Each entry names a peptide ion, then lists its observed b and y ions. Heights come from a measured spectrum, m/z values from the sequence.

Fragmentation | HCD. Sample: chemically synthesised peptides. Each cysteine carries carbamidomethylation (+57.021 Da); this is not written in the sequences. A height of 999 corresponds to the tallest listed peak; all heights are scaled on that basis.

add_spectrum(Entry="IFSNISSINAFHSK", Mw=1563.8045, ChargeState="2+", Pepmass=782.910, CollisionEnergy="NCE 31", m_z=[990.500,1304.659,261.160,371.204,903.468,703.352,462.235,1103.584,518.272,816.436,1217.627,234.145,575.319,589.309,348.192,652.833,726.367,147.113,1451.728,495.754,552.296,609.317,1331.674], intensity=[999,350,340,290,280,220,180,170,160,120,110,100,100,100,90,70,50,30,30,20,20,20,10], ion=["y9","y12","b2","y3","y8","y6","b4","y10","y4","y7","y11","y2","b5","y5","b3","y12++","y13++","y1","y13","y9++","y10++","y11++","b12"])

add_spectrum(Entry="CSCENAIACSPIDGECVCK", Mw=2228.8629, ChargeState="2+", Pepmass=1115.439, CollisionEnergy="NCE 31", m_z=[1395.570,1077.470,752.307,1164.502,1324.533,722.223,867.333,1508.654,566.242,307.143,408.101,537.143,835.307,1579.691,651.186,248.070,406.212,906.344,980.418,695.285,1693.734,147.113], intensity=[999,679,659,490,430,400,320,300,280,230,140,130,110,110,100,80,70,60,60,30,30,20], ion=["y12","y9","y6","y10","y11","b6","y7","y13","y4","y2","b3","b4","b7","y14","b5","b2","y3","b8","y8","y5","y15","y1"])

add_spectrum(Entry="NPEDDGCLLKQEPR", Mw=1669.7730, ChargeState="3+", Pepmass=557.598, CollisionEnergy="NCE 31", m_z=[272.172,550.798,665.825,730.346,529.273,608.311,657.368,212.103,329.188,770.452,778.872,401.214,175.119,385.730,442.272,522.287,883.536,341.146,456.173,788.252], intensity=[999,707,707,630,523,399,399,200,200,200,154,108,92,92,92,77,61,46,31,15], ion=["y2","y9++","y11++","y12++","y4","y10++","y5","b2","y5++","y6","y13++","y3","y1","y6++","y7++","y8++","y7","b3","b4","b7"])

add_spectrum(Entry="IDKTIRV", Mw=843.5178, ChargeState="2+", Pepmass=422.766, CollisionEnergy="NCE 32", m_z=[731.441,488.319,616.414,387.271,366.224,274.187,308.711,229.118,118.086,357.213,364.227], intensity=[999,885,738,352,250,193,182,159,148,125,45], ion=["y6","y4","y5","y3","y6++","y2","y5++","b2","y1","b3","b6++"])

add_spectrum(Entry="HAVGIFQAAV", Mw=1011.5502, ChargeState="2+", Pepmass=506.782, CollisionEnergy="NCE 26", m_z=[377.206,412.724,478.277,753.404,824.441,313.176,625.346,189.123,895.478,118.086,260.160,448.243,209.103,308.172,365.193,388.219], intensity=[999,759,509,400,370,340,280,260,130,110,50,50,30,20,20,10], ion=["b7++","b8++","b5","b7","b8","b6++","b6","y2","b9","y1","y3","b9++","b2","b3","b4","y4"])

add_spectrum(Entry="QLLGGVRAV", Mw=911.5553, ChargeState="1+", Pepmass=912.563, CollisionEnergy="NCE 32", m_z=[724.446,242.150,795.484,355.234,345.224,558.336,469.277,568.345,671.420,501.314,784.504,444.293,412.255], intensity=[999,629,519,430,240,240,230,220,220,110,110,100,90], ion=["b7","b2","b8","b3","y3","y6","b5","b6","y7","y5","y8","y4","b4"])

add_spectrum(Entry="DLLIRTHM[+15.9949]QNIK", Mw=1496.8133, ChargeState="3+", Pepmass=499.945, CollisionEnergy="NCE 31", m_z=[635.358,578.816,229.118,147.113,522.274,562.798,619.819,260.197,342.202,649.334,374.240,502.298,425.251], intensity=[999,533,433,133,133,83,83,50,50,50,33,33,17], ion=["y10++","y9++","b2","y1","y8++","b9++","b10++","y2","b3","y5","y3","y4","b7++"])